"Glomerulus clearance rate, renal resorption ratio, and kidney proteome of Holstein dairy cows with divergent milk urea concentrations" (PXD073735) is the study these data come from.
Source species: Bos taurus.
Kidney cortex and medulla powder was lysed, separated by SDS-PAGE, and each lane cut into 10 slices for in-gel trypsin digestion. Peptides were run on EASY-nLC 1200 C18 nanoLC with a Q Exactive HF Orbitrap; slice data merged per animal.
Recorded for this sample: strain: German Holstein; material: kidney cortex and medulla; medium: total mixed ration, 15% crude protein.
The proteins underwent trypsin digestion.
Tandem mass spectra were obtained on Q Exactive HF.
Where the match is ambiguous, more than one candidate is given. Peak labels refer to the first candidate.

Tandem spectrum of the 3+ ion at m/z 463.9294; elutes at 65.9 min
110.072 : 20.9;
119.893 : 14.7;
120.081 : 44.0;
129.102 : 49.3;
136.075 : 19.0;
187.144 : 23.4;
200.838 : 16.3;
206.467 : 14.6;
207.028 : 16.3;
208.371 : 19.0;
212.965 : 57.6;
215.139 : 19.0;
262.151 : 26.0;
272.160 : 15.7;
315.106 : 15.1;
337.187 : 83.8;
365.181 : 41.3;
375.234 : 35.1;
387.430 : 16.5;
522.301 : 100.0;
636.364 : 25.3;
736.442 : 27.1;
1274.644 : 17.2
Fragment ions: y2 +SR = 262.151, y3 +L = 375.234, y4 +F = 522.301, y6 +TI = 736.442, Imm-F = 120.081
ID: QVEPTVTIFLSR
How sure: highly likely, 90%
Next best: none found
PTMs: none
Elemental formula: C63H104N16O19
Monoisotopic mass: 1388.7664 Da
Bond coverage: 4 of 11
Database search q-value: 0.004
Protein match: BoLa class II histocompatibility antigen, DQB*0101 beta chain (BoLA-DQB, Q9TVC8)
Residues: 126-137
Measured neutral mass: 1388.766 Da